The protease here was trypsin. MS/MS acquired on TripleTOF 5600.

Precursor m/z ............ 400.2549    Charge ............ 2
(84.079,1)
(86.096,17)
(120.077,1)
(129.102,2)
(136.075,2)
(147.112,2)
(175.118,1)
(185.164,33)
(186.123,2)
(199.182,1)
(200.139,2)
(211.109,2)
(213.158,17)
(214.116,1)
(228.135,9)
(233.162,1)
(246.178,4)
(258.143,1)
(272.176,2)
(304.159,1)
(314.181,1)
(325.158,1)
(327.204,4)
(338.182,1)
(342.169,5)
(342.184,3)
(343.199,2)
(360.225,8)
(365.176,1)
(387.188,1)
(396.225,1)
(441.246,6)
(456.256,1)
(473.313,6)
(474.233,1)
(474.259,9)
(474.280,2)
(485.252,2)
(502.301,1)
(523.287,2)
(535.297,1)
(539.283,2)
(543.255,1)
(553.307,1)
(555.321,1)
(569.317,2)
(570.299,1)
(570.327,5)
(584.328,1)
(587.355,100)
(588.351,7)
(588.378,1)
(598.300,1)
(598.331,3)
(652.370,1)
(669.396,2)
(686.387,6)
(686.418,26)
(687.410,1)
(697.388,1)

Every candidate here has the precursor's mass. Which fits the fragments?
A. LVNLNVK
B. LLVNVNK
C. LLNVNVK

Selected: A, LVNLNVK. Looking at matched b and y ions, we get 8 for A, 4 for B and 4 for C.

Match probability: 99%
Ions assigned: 587.36: y5; 185.16: a2; 686.42: y6; 213.16: b2; 86.10: L/I immonium; 228.14: internal-NL; 360.23: y3; 441.25: internal-VNLN; 473.31: y4; 570.33: y5-NH3; 246.18: y2; 327.20: b3; 200.14: internal-NL-CO; 343.20: y3-NH3; 669.40: y6-NH3; 129.10: y1-H2O; 147.11: y1